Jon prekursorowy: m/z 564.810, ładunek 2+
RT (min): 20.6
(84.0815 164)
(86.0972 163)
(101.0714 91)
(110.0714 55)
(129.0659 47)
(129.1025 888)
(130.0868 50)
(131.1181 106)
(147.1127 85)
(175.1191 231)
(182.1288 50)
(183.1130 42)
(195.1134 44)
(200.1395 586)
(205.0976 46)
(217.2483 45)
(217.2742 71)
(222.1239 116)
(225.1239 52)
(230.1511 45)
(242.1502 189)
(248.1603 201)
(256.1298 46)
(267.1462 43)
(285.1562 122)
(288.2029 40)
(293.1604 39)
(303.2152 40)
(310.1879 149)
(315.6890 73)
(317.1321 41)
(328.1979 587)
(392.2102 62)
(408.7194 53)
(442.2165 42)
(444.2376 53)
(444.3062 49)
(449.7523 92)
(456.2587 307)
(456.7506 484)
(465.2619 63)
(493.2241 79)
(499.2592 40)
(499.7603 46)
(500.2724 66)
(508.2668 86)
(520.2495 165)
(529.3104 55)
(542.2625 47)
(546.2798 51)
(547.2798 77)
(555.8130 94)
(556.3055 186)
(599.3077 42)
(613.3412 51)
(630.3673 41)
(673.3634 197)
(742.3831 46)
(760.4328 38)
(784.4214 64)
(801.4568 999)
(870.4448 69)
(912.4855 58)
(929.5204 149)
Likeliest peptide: LQQEGERIR - firm
Calculated monoisotopic mass: 1127.6047 Da; Intensity explained: 19%; Bond coverage: 6 of 8; Residues the ladder does not order: Q3-E4, G5-E6
Peak annotations: {"imm. L/I": 86.0972, "imm. Q": 101.0714, "y1": 175.1191, "b2-NH3": 225.1239, "b2": 242.1502, "y2": 288.2029, "y5 2+": 315.6890, "y7 2+": 444.2376, "y3": 444.3062, "b4": 499.2592, "y8-NH3 2+": 499.7603, "y8 2+": 508.2668, "prec-H2O 2+": 555.8130, "prec-NH3 2+": 556.3055, "y5-NH3": 613.3412, "y5": 630.3673, "y6-NH3": 742.3831, "y7-NH3": 870.4448}

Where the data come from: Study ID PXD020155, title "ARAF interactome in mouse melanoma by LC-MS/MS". The sample is from Mus musculus. The sample: strain: NRAS-mutated mouse melanoma cells; material: cultured melanoma cells; medium: HAM F-12 with 10% fetal bovine serum; extract: anti-ARAF immunoprecipitation, on-bead tryptic digest. Enzymatic digestion was performed using trypsin. Data were collected with HCD fragmentation on Q Exactive HF-X.